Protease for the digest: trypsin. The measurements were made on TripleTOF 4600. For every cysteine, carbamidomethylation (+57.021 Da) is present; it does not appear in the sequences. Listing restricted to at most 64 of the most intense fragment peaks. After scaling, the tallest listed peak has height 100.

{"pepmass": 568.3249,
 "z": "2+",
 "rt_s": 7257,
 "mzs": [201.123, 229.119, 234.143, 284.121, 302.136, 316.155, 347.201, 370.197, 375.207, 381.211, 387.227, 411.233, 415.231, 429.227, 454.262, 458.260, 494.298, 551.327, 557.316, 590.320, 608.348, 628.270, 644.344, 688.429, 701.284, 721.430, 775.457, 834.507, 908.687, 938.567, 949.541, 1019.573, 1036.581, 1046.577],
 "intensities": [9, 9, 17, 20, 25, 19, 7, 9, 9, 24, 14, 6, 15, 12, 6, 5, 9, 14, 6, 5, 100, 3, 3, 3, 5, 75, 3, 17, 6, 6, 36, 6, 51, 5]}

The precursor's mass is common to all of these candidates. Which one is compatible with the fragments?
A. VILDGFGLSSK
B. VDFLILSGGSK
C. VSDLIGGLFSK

It is C, VSDLIGGLFSK. In terms of matched b and y ions, the counts are 2 for A, 2 for B and 10 for C.

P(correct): 0.99
Identified fragments:
234.143: y2
381.211: y3
494.298: y4
551.327: y5
608.348: y6
721.430: y7
834.507: y8
949.541: y9
1036.581: y10
302.136: b3
590.320: y6-H2O
284.121: b3-H2O
201.123: int(DL-CO)
229.119: int(DL)
375.207: int(GGLF)